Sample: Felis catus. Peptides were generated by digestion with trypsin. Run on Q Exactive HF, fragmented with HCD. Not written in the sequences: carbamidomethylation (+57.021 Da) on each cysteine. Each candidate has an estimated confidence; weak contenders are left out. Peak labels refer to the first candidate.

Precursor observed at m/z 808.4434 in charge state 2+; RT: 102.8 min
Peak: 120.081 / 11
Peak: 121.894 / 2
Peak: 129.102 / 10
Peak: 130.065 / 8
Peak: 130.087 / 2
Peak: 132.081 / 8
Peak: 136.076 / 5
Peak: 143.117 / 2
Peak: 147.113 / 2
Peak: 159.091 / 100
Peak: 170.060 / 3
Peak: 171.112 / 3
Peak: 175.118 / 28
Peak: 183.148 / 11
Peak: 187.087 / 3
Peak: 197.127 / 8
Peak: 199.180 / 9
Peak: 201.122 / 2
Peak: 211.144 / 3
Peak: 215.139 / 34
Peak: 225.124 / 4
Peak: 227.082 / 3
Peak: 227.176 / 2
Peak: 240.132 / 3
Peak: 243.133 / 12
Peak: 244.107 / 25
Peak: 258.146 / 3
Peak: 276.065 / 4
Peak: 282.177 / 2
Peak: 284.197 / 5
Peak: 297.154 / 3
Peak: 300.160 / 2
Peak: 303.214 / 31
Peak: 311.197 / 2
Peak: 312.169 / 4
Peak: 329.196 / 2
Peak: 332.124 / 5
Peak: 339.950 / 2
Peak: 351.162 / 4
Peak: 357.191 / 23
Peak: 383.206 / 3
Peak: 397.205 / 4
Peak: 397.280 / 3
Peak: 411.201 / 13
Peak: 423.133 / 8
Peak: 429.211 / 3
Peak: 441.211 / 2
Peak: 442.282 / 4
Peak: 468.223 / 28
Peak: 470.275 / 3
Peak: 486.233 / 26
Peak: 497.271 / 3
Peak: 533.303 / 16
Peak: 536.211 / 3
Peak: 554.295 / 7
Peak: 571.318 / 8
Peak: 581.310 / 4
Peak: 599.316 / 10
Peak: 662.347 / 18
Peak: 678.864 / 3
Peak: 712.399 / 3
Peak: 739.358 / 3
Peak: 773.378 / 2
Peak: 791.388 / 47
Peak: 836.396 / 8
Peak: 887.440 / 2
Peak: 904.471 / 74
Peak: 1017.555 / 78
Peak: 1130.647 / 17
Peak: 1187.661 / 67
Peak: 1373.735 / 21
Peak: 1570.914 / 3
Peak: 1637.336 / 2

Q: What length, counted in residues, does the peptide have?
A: Length: 13 residues.

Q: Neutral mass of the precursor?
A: With 1.00728 as the proton mass, (m/z − 1.00728) × 2 = 1614.872 Da.

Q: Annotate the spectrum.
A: y1 +R at 175.118, y2 +K at 303.214, y4 +TE at 533.303, y5 +E at 662.347, y6 +E at 791.388, y7 +I at 904.471, y8 +L at 1017.555, y9 +L at 1130.647, y10 +G at 1187.661, y11 +W at 1373.735, b2 +EL at 243.133, b3 +W at 429.211, b4 +G at 486.233, b5 +L at 599.316, b6 +L at 712.399, y6-H2O at 773.378, y7-NH3 at 887.440, y11-NH3 2+ at 678.864, b2-H2O at 225.124, b3-H2O at 411.201, b4-H2O at 468.223, b5-H2O at 581.310, a2 at 215.139, a5 at 571.318, int(GL-CO) at 143.117, int(GL) at 171.112, int(LL-CO) at 199.180, int(LL) at 227.176, int(EK-H2O) at 240.132, int(WG) at 244.107, int(EK) at 258.146, int(GLL) at 284.197, int(LWG) at 357.191, int(GLLI) at 397.280, int(LWGL) at 470.275, Imm-W at 159.091

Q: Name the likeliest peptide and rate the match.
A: ELWGLLIEETEKR
Confidence: firm, 99%

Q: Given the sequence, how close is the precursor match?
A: A theoretical m/z of 808.4381 puts the error at +6.5 ppm.

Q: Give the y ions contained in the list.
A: y1, y2, y4, y5, y6, y7, y8, y9, y10 and y11.

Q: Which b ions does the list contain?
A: b2, b3, b4, b5 and b6.